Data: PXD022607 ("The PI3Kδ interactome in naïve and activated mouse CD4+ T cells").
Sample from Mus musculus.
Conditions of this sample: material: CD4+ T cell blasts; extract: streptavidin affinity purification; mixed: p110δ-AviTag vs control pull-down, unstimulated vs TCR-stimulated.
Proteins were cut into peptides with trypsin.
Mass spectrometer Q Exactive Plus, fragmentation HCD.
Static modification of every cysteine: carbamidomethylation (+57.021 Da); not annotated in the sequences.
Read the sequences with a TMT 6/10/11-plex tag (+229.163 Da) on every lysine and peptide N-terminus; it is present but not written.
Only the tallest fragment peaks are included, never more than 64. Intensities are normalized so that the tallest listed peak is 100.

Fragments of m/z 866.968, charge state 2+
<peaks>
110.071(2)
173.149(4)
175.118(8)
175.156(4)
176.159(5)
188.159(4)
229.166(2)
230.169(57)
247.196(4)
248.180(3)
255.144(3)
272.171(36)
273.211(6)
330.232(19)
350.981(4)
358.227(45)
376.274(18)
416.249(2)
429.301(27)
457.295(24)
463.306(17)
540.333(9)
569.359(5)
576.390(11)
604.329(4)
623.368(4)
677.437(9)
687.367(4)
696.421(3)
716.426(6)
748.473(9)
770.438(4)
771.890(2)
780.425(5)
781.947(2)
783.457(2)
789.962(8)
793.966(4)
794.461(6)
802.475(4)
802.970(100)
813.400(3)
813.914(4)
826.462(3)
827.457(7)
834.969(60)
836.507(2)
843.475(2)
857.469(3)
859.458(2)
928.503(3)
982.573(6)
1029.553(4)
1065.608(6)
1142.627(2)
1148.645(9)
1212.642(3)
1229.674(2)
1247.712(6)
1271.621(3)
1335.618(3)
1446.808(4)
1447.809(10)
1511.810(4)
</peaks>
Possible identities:
1. QVM[+15.9949]M[+15.9949]FSATLSK: 99%
Theoretical neutral mass: 1731.9305 Da
Intensity explained: 51%
Backbone bonds with an ion: 9 of 10
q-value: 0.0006
Protein: Spliceosome RNA helicase Ddx39b (Ddx39b, Q9Z1N5)
Location: 223-233
Precursor neutral mass: 1731.921 Da
Stretches of unproven order: F5-S6
Peaks accounted for:
mz,ion
376.27,y1
463.31,y2
576.39,y3
677.44,y4
748.47,y5
982.57,y7
358.23,b1
457.30,b2
604.33,b3
1065.61,y8-CH4SO
1212.64,y9-CH4SO
540.33,b3-CH4SO
687.37,b4-CH4SO
330.23,a1
429.30,a2
834.97,prec-CH4SO 2+
230.17,whole tag